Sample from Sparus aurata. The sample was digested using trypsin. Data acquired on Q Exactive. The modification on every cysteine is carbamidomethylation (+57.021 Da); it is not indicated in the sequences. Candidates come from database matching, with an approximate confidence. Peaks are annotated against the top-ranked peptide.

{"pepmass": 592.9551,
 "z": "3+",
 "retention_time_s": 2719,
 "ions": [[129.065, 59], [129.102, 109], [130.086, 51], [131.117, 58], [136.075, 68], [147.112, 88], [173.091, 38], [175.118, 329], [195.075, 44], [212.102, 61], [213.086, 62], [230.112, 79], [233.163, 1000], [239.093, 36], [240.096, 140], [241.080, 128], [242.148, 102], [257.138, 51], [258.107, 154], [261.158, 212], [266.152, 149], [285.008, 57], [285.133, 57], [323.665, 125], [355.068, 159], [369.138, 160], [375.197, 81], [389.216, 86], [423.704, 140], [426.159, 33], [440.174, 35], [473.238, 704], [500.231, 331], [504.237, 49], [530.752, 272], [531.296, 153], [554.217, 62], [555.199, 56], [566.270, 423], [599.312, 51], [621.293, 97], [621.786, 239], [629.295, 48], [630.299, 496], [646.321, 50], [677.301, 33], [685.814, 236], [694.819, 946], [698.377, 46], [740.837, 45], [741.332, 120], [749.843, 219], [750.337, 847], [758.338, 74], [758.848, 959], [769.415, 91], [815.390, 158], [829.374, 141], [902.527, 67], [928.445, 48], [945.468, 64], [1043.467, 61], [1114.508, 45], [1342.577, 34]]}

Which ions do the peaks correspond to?
175.118 (y1+) | 230.112 (internal-QE-CO) | 233.163 (a2+) | 240.096 (internal-QE-H2O) | 242.148 (internal-LQ) | 258.107 (internal-QE) | 261.158 (b2+) | 266.152 (y4++) | 323.665 (y5++) | 375.197 (y3+) | 389.216 (b3+) | 423.704 (y7++) | 473.238 (y8++) | 530.752 (y9++) | 531.296 (y4+) | 566.270 (y10++) | 621.293 (y11-H2O++) | 621.786 (y11-NH3++) | 629.295 (b5-NH3+) | 630.299 (y11++) | 646.321 (b5+) | 685.814 (y12-H2O++) | 694.819 (y12++) | 749.843 (y13-H2O++) | 750.337 (y13-NH3++) | 758.338 (y6-NH3+) | 758.848 (y13++) | 815.390 (y14++) | 829.374 (y7-NH3+) | 928.445 (y8-NH3+) | 945.468 (y8+) | 1043.467 (y9-NH3+) | 1114.508 (b10-NH3+)

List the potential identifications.
FLQEQADVAEDRAER (prob. 99%)